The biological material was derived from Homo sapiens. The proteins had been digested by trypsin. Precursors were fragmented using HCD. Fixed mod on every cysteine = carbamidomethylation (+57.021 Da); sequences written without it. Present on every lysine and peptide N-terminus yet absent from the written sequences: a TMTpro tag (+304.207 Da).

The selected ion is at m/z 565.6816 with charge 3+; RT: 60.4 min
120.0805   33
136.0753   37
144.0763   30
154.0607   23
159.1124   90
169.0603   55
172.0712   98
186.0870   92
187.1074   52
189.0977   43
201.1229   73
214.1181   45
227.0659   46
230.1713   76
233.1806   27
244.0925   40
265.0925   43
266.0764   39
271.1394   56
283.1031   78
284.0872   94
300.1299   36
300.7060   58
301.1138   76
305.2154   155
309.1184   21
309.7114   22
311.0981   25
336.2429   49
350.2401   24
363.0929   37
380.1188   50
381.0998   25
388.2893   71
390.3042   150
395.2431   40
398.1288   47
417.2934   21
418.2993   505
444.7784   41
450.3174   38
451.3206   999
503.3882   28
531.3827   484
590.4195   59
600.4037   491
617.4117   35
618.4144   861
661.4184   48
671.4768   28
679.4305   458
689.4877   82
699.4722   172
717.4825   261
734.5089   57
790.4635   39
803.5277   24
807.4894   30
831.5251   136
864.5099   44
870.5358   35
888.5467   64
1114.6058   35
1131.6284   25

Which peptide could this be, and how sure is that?
ILSVNGQDLK, 0.99

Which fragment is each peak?
internal NG-CO 144.0763; internal SV-CO 159.1124; internal NG 172.0712; internal GQ 186.0870; internal SV 187.1074; internal LS 201.1229; internal VN 214.1181; internal QD 244.0925; internal VNG 271.1394; internal NGQ 300.1299; internal GQD 301.1138; whole tag 305.2154; a1 390.3042; y4-H2O(2+) 395.2431; b1 418.2993; y1 451.3206; a2 503.3882; b2 531.3827; a3 590.4195; b3-H2O 600.4037; b3 618.4144; y3-H2O 661.4184; y3 679.4305; a4 689.4877; b4-H2O 699.4722; b4 717.4825; y4-NH3 790.4635; a5 803.5277; y4 807.4894; b5 831.5251; y5 864.5099; b6-H2O 870.5358; b6 888.5467; b8-NH3 1114.6058; b8 1131.6284

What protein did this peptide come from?
Synaptojanin-2-binding protein (SYNJ2BP, P57105), residues 65 to 74.

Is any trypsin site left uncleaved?
None present.

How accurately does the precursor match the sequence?
Computed m/z 565.6814, giving +0.4 ppm error.

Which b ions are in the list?
b1, b2, b3, b4, b5, b6 and b8.